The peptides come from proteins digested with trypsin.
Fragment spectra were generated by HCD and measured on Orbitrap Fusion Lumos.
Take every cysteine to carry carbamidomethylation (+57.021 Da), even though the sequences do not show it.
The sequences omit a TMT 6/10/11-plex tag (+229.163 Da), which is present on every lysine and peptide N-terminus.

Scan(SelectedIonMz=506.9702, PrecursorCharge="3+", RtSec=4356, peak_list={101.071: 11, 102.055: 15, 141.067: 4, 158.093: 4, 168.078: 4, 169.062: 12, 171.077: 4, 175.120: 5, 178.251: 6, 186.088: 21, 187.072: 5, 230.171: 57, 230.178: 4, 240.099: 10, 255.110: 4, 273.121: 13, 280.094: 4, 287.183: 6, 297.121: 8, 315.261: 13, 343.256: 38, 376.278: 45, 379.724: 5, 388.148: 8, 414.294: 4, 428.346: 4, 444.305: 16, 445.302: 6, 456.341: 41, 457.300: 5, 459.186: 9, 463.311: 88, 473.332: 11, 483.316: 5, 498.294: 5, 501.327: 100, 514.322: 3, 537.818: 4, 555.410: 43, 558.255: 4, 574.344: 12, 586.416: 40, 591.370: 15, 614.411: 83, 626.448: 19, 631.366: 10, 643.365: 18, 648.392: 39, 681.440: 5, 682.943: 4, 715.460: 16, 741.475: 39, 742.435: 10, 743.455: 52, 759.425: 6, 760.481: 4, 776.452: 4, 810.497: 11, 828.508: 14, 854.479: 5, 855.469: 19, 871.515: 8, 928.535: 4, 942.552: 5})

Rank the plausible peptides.
- LTGLEQGQSK, firm

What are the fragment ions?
{"376.278": "y1", "463.311": "y2", "591.370": "y3", "648.392": "y4", "776.452": "y5", "343.256": "b1", "444.305": "b2", "501.327": "b3", "614.411": "b4", "743.455": "b5", "871.515": "b6", "928.535": "b7", "445.302": "y2-H2O", "574.344": "y3-NH3", "287.183": "y3-H2O^2+", "631.366": "y4-NH3", "759.425": "y5-NH3", "379.724": "y5-H2O^2+", "483.316": "b3-H2O", "315.261": "a1", "473.332": "a3", "586.416": "a4", "715.460": "a5", "158.093": "int QG-CO", "186.088": "int QG", "255.110": "int GQS-H2O", "273.121": "int GQS", "101.071": "imm. Q", "102.055": "imm. E", "230.171": "cleaved tag"}

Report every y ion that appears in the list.
y1, y2, y3, y4 and y5.

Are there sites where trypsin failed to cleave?
No, none.